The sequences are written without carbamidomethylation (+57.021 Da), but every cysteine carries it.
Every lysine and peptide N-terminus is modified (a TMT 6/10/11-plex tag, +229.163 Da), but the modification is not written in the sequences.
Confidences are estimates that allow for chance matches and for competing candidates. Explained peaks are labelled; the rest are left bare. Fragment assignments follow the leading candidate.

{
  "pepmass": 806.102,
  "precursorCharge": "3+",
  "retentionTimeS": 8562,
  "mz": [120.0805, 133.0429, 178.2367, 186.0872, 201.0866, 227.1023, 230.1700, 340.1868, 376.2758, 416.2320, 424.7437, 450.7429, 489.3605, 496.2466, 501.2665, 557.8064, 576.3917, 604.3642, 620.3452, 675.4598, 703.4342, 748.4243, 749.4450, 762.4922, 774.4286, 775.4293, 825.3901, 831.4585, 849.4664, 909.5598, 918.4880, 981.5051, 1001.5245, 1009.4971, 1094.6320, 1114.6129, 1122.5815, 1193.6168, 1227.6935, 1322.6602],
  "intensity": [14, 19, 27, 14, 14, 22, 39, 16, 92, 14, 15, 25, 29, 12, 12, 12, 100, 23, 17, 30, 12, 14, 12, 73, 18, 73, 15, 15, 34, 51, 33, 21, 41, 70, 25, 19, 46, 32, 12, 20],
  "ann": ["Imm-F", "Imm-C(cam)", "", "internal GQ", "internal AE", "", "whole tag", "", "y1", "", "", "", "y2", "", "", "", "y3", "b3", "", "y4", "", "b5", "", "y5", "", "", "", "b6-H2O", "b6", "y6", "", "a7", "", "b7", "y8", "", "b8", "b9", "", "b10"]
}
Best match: FLNSGTCIAEGQFSVSLK - near certain
Modified residues: only the fixed ones; Molecular formula: C102[13C]8H176N24[15N]2O32S; Theoretical neutral mass: 2415.2874 Da; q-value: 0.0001; Protein's organism: Felis catus; Neutral mass: 2415.284 Da; Stretches of unproven order: F1-N3, S4-G5, G11-Q12

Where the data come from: The sample was prepared from Felis catus. Experimental condition: material: kidney medulla. Proteins were proteolysed with trypsin. The instrument in this experiment was Orbitrap Fusion Lumos.